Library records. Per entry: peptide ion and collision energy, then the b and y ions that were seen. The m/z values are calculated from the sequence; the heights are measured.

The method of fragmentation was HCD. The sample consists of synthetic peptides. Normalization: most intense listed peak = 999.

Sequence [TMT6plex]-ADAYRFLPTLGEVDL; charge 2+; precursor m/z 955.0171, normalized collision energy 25
247.1288 30 y2
301.2073 40 b1
346.1973 20 y3
416.2343 190 b2
487.2714 20 b3
533.7978 20 b7²⁺
645.3454 10 y6
689.3900 110 b10²⁺
717.9008 40 b11²⁺
782.4221 400 b12²⁺
806.4358 30 b5
831.9563 539 b13²⁺
843.4458 160 y8
889.4697 999 b14²⁺
1066.5883 150 b7
1259.6995 20 y11
1264.6887 20 b9
1377.7728 30 b10
1493.7998 70 y13
1563.8369 20 b12

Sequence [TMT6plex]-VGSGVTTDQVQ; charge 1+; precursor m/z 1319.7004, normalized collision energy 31
147.0764 20 y1
246.1448 20 y2
329.2386 270 b1
374.2034 20 y3
386.2601 110 b2
473.2921 160 b3
489.2303 10 y4
530.3136 230 b4
629.3820 450 b5
691.3257 20 y6
730.4297 290 b6
831.4774 150 b7
946.5043 999 b8
991.4691 40 y10
1074.5629 569 b9
1173.6312 370 b10

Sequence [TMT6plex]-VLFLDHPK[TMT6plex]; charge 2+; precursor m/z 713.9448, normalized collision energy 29
329.2386 240 b1
376.2757 210 y1
442.3227 190 b2
473.3285 709 y2
549.8291 50 y7²⁺
589.3911 80 b3
610.3874 659 y3
702.4752 50 b4
725.4144 90 y4
817.5021 999 b5
838.4984 50 y5
954.5610 360 b6
985.5668 150 y6
1098.6509 230 y7

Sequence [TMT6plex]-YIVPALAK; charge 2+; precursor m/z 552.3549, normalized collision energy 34
147.1128 360 y1
218.1499 450 y2
331.2340 70 y3
393.2336 90 b1
499.3239 50 y5
506.3176 360 b2
605.3860 969 b3
773.4759 999 b5
886.5599 340 b6
957.5970 160 b7

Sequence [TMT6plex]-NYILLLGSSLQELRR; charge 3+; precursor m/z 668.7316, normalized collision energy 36
175.1190 460 y1
222.6557 180 y3²⁺
287.1770 20 y4²⁺
331.2201 20 y2
344.2131 160 b1
351.2063 40 y5²⁺
407.7483 50 y6²⁺
444.3041 60 y3
451.2643 60 y7²⁺
494.7803 50 y8²⁺
507.2765 400 b2
523.2911 80 y9²⁺
573.3467 40 y4
579.8331 110 y10²⁺
620.3605 599 b3
636.3751 80 y11²⁺
692.9172 120 y12²⁺
701.4053 70 y5
733.4446 999 b4
749.4592 100 y13²⁺
814.4894 50 y6
830.9908 120 y14²⁺
846.5287 659 b5
901.5214 100 y7
915.5380 290 b14²⁺
959.6127 120 b6
988.5534 50 y8
1016.6342 60 b7
1045.5748 180 y9
1103.6663 30 b8
1158.6589 90 y10
1190.6982 10 b9
1271.7430 30 y11
1384.8270 30 y12
1560.8834 20 b12

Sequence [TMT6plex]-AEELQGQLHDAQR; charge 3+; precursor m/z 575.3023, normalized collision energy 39
175.1190 230 y1
301.2073 140 b1
303.1775 40 y2
313.6539 110 y5²⁺
374.2146 380 y3
430.2499 420 b2
489.2416 270 y4
559.2925 999 b3
626.3005 180 y5
672.3766 290 b4
739.3846 80 y6
800.4351 110 b5
857.4566 90 b6
867.4431 20 y7
924.4646 90 y8
985.5152 50 b7
1052.5232 10 y9

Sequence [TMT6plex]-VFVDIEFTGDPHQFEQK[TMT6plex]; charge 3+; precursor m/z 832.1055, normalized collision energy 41
329.2386 400 b1
376.2757 430 y1
476.3070 400 b2
504.3343 300 y2
523.2850 130 y6²⁺
571.8114 60 y7²⁺
575.3754 180 b3
633.3769 260 y3
690.4024 999 b4
780.4453 470 y4
803.4865 240 b5
908.5039 300 y5
932.5291 380 b6
1045.5629 50 y6
1079.5974 70 b7
1142.6156 70 y7
1180.6451 20 b8
1237.6666 10 b9
1352.6936 100 b10

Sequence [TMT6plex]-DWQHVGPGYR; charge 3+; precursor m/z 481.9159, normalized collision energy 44
175.1190 400 y1
246.6319 30 y4²⁺
338.1823 40 y2
345.1971 999 b1
395.2037 60 y3
398.7006 40 b4²⁺
492.2565 150 y4
531.2765 549 b2
549.2780 589 y5
550.2752 150 y9²⁺
648.3464 210 y6
659.3350 639 b3
785.4053 40 y7
796.3940 20 b4

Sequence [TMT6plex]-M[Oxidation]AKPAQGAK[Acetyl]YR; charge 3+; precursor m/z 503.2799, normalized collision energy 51
175.1190 999 y1
288.6725 190 b3²⁺
337.1989 40 b4²⁺
338.1823 350 y2
508.2878 190 y3
576.3377 80 b3
579.3250 100 y4
636.3464 480 y5
764.4050 200 y6
835.4421 210 y7
932.4948 170 y8

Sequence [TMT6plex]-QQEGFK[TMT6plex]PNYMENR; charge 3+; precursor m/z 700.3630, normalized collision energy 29
120.0811 40 imm(F)
175.1190 539 y1
289.1619 819 y2
358.2288 480 b1
418.2045 60 y3
462.2056 30 y7²⁺
486.2874 240 b2
549.2449 130 y4
588.8425 999 b6²⁺
615.3300 370 b3
640.8346 110 y8²⁺
672.3514 180 b4
694.3903 739 b8²⁺
712.3083 130 y5
714.3688 50 y9²⁺
742.8795 270 y10²⁺
775.9220 260 b9²⁺
807.4008 150 y11²⁺
819.4199 300 b5
826.3512 70 y6
841.4423 180 b10²⁺
871.4301 230 y12²⁺
905.9636 270 b11²⁺
923.4040 849 y7
962.9850 350 b12²⁺
1176.6777 70 b6
1613.7943 40 y11

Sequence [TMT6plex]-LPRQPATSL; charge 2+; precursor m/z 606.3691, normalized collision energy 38
132.1019 110 y1
219.1339 360 y2
320.1816 90 y3
343.2543 999 b1
362.7370 300 b4²⁺
411.2634 70 b5²⁺
440.3070 20 b2
446.7820 250 b6²⁺
488.2715 200 y5
497.3058 300 b7²⁺
540.8218 330 b8²⁺
596.4081 170 b3
616.3301 40 y6
724.4667 40 b4
772.4312 20 y7
869.4839 929 y8
892.5566 60 b6
993.6043 50 b7

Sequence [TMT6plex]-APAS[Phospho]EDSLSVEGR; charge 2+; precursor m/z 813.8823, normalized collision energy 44
175.1190 659 y1
232.1404 959 y2
301.2073 999 b1
361.1830 130 y3
398.2601 80 b2
460.2514 100 y4
469.2972 140 b3
547.2834 130 y5
636.2955 90 b4
660.3675 80 y6
747.3995 500 y7
862.4265 80 y8
991.4691 30 y9

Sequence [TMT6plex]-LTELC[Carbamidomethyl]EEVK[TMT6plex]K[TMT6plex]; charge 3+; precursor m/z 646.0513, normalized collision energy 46
343.2543 679 b1
367.2704 40 y2²⁺
376.2757 669 y1
416.8047 90 y3²⁺
444.3019 410 b2
481.3260 50 y4²⁺
545.8472 30 y5²⁺
573.3445 999 b3
625.8625 50 y6²⁺
682.4046 60 y7²⁺
686.4286 380 b4
733.5336 150 y2
746.9259 20 y8²⁺
780.9390 20 b9²⁺
797.4498 20 y9²⁺
832.6021 70 y3
846.4592 190 b5
961.6447 40 y4
975.5018 230 b6
1090.6873 30 y5
1104.5444 290 b7
1203.6129 60 b8
1250.7179 50 y6

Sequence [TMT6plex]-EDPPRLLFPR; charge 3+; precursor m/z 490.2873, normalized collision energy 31
175.1190 20 y1
272.1717 10 y2
359.2128 30 b1
401.2583 20 y6²⁺
419.2401 10 y3
449.7847 20 y7²⁺
474.2397 649 b2
498.3111 999 y8²⁺
532.3242 10 y4
599.3451 20 b8²⁺
645.4083 20 y5